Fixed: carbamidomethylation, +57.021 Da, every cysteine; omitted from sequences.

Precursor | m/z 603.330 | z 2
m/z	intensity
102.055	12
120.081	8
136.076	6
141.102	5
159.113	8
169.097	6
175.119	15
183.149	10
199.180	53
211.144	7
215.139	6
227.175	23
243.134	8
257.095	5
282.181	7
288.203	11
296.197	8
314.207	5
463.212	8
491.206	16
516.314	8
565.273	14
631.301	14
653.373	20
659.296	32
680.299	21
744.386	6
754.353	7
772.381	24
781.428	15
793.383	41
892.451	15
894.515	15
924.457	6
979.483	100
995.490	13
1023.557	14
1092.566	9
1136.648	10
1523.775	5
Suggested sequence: LLSVLDNFER
Match confidence: 0.99
Mods: none
Theoretical neutral mass: 1204.6452 Da
Share of listed intensity explained: 53%
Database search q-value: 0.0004
Observed mass: 1204.645 Da
Order taken from the database: N7-E9
Ion assignments:
  102.055 immonium E
  120.081 immonium F
  175.119 y1+
  199.180 a2+
  227.175 b2+
  296.197 b3-H2O+
  314.207 b3+
  565.273 y4+
  680.299 y5+
  793.383 y6+
  892.451 y7+
  979.483 y8+
  1092.566 y9+

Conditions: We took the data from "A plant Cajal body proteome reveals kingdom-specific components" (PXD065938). Sample species: Nicotiana benthamiana. Sample conditions: material: leaf nuclear fractions and isolated Cajal bodies; extract: fluorescence-activated sorted nuclei and particles, crosslink reversed; method: label-free, Orbitrap Exploris 480, top20 HCD; pooled peak list. Proteolytic enzyme: trypsin. Where isotope peaks gave a fragment's charge, it was converted to its singly charged m/z.